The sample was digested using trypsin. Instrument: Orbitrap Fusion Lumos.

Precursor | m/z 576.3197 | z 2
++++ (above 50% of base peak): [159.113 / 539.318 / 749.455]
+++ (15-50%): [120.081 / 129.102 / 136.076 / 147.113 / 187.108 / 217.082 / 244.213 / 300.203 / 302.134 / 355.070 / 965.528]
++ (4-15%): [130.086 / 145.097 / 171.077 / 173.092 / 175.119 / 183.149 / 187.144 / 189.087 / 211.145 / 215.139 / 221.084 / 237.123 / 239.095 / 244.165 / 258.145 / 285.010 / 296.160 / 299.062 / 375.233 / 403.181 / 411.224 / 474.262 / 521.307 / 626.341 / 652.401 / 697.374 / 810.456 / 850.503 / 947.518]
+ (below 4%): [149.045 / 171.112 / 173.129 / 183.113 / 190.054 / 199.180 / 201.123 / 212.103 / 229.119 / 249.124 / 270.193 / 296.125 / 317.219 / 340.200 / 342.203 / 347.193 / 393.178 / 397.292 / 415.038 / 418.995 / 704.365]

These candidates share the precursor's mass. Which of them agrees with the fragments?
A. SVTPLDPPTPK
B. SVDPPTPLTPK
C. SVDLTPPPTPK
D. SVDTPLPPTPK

D, that is, SVDTPLPPTPK. Matched b and y ions stand at 5 for A, 6 for B, 7 for C and 11 for D.

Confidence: 99%
Annotation:
| m/z | ion |
|---|---|
| 147.113 | y1 |
| 244.165 | y2 |
| 539.318 | y5 |
| 652.401 | y6 |
| 749.455 | y7 |
| 375.233 | y7++ |
| 850.503 | y8 |
| 965.528 | y9 |
| 187.108 | b2 |
| 302.134 | b3 |
| 403.181 | b4 |
| 129.102 | y1-H2O |
| 130.086 | y1-NH3 |
| 521.307 | y5-H2O |
| 947.518 | y9-H2O |
| 474.262 | y9-H2O++ |
| 159.113 | a2 |
| 183.149 | internal-PL-CO |
| 189.087 | internal-DT-CO |
| 211.145 | internal-PL |
| 217.082 | internal-DT |
| 296.160 | internal-PPT |